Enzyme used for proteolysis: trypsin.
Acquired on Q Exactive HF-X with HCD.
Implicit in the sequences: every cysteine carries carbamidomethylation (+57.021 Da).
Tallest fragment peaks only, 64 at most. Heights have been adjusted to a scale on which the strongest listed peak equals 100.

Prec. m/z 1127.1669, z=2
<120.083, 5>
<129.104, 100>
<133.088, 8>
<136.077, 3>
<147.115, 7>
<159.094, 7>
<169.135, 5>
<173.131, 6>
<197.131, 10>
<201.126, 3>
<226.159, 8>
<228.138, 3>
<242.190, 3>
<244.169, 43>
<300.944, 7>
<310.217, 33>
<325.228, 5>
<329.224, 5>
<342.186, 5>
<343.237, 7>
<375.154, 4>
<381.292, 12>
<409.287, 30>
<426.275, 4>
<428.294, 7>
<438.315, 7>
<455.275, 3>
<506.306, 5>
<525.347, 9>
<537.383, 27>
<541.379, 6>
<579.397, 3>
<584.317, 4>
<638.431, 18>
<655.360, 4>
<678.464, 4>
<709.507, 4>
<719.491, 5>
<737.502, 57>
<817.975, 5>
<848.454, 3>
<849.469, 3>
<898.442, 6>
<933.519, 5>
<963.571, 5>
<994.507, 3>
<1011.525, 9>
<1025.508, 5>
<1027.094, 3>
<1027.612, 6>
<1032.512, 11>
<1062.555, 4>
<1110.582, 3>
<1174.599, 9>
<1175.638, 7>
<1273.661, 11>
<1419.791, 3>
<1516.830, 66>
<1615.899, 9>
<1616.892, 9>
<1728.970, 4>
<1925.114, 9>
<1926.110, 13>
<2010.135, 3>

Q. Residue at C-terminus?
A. It is lysine (K).

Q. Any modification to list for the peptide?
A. No modifications to list.

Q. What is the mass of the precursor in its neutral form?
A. The m/z less the proton mass (1.00728), all multiplied by 2, is 2252.319 Da.

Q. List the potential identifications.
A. SLKPVLVPMLIEANEIYVPK (99%)

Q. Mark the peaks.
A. y1-H2O 129.104; immonium Y 136.077; y1 147.115; internal PV-CO 169.135; a2 173.131; internal PV 197.131; b2 201.126; y2-H2O 226.159; internal LK 242.190; y2 244.169; internal PVL 310.217; y3-H2O 325.228; b3 329.224; internal PML 342.186; y3 343.237; internal PVLV 409.287; b4 426.275; internal LKPV 438.315; internal PMLI 455.275; y4 506.306; b5 525.347; internal PMLIE 584.317; b6 638.431; internal PMLIEA 655.360; a7 709.507; b7-H2O 719.491; b7 737.502; b15^2 817.975; y8 933.519; y18^2 1027.094; y9 1062.555; y10 1175.638; y12 1419.791; y13 1516.830; y14 1615.899; y14 iso1 1616.892; y15 1728.970; y17 1925.114; y17 iso1 1926.110; b18 2010.135